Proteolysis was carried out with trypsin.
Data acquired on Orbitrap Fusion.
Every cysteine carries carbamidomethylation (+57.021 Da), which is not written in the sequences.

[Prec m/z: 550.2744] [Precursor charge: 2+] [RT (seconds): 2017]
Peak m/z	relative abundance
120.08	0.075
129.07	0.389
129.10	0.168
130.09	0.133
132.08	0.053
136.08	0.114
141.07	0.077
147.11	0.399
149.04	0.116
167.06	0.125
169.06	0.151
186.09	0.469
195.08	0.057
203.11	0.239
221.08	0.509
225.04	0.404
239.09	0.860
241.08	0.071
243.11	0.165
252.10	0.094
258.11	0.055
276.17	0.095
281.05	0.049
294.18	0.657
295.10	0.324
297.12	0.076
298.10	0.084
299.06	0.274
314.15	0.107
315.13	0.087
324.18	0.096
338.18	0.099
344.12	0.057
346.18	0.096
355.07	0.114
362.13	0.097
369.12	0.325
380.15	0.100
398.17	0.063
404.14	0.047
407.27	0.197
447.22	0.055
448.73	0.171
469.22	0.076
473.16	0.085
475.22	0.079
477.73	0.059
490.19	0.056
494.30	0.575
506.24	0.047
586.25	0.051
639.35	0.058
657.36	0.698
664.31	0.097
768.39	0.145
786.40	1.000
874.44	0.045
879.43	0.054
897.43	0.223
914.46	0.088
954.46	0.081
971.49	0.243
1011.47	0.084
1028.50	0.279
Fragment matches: 147.11 (y1); 294.18 (y2); 407.27 (y3); 494.30 (y4); 657.36 (y5); 786.40 (y6); 914.46 (y7); 971.49 (y8); 1028.50 (y9); 129.07 (b2); 186.09 (b3); 314.15 (b4); 129.10 (y1-H2O); 130.09 (y1-NH3); 276.17 (y2-H2O); 639.35 (y5-H2O); 768.39 (y6-H2O); 897.43 (y7-NH3); 448.73 (y7-H2O 2+); 954.46 (y8-NH3); 477.73 (y8-NH3 2+); 1011.47 (y9-NH3); 506.24 (y9-NH3 2+); 297.12 (b4-NH3); 243.11 (int(GGQ)); 258.11 (int(QE)); 315.13 (int(GQE)); 362.13 (int(EYS-H2O)); 380.15 (int(EYS)); 120.08 (F immonium); 136.08 (Y immonium)
Ranked matches:
* AGGQEYSLFK - 99%
Modified residues: none | Calculated monoisotopic mass: 1098.5346 Da | Error: -0.3 ppm | Matched intensity: 59% | Bonds covered: 9 of 9 | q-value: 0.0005 | Precursor neutral mass: 1098.534 Da | Residues the ladder does not order: none